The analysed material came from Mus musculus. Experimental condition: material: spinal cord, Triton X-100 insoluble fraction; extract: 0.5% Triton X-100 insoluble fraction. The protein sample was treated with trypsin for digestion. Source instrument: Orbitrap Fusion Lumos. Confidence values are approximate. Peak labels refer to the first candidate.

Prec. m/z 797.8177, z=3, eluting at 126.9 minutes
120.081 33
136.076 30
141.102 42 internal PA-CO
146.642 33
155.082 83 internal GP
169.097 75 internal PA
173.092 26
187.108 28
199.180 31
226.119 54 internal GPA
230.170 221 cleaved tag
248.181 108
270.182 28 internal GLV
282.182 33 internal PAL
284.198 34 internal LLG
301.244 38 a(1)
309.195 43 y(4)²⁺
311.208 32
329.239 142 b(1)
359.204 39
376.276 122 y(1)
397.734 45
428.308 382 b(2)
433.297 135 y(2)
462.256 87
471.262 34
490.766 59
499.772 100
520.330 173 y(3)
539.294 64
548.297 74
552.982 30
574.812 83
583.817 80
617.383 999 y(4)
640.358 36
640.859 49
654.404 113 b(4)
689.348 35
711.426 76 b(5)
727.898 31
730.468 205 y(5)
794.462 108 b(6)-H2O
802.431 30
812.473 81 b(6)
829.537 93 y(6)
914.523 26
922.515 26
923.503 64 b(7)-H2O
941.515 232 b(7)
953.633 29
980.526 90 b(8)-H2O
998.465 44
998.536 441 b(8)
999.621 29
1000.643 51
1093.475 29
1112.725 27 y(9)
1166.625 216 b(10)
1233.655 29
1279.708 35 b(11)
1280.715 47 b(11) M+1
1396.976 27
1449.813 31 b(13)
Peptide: [TMT6plex]-VVPEGTEGPALLGLVLPSGK[TMT6plex], 0.99
Mods: a TMT 6/10/11-plex tag on the N-terminus and a TMT 6/10/11-plex tag on K20
Elemental formula: C104[13C]8H189N23[15N]2O31
Monoisotopic mass: 2390.4190 Da
Bond coverage: 16 of 19
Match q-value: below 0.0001
Protein match: Erythrocyte membrane protein band 4.1 like 1 (Epb41l1, E9PV14)
Location: 1045-1064